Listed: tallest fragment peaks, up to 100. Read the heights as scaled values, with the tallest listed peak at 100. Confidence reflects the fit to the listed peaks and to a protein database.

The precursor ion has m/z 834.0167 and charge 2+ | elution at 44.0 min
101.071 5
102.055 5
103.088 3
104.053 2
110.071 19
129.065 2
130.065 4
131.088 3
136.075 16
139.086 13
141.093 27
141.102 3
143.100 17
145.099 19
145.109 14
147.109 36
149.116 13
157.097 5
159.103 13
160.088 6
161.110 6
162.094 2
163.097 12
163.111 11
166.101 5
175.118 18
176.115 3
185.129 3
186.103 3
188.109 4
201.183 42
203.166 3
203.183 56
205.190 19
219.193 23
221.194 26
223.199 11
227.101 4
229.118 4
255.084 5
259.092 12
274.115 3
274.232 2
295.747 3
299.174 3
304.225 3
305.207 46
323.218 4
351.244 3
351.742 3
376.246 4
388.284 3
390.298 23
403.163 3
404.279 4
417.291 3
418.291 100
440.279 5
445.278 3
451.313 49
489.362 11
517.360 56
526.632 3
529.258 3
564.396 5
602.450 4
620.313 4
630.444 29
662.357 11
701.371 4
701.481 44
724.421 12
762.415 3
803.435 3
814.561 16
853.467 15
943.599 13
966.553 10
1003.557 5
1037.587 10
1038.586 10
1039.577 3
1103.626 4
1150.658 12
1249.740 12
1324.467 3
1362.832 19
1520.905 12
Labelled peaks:
* 451.313 = y1 +K[iTRAQ8plex]
* 564.396 = y2 +L
* 724.421 = y3 +C[Carbamidomethyl]
* 853.467 = y4 +E
* 966.553 = y5 +I
* 1037.587 = y6 +A
* 1150.658 = y7 +L
* 1249.740 = y8 +V
* 418.291 = b1 +[iTRAQ8plex]-L
* 517.360 = b2 +V
* 630.444 = b3 +L
* 701.481 = b4 +A
* 814.561 = b5 +I
* 943.599 = b6 +E
* 1103.626 = b7 +C[Carbamidomethyl]
* 390.298 = a1
* 489.362 = a2
* 602.450 = a3
* 403.163 = int IEC[Carbamidomethyl]
* 102.055 = immonium E
* 305.207 = whole tag
* 1038.586 = y6 M+1
Sequence: [iTRAQ8plex]-LVLAIEC[Carbamidomethyl]LK[iTRAQ8plex]
Est. probability: 0.99
Competing matches: none found
Mass error: -7.4 ppm
Precursor neutral mass: 1666.019 Da
Order not fixed by the main ion series: none

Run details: The sample was prepared from Microcystis aeruginosa. Conditions of this sample: strain: FACHB-905; material: cells; medium: BG-11 with varied phosphorus; time: 7 days; mixed conditions: phosphorus 5.4 mg/L (2 replicates), 0.054 mg/L (3 replicates), 0 mg/L (3 replicates); fraction: SCX fraction 10. Proteins were proteolysed with trypsin. MS2 spectra: HCD, acquired on Q Exactive HF.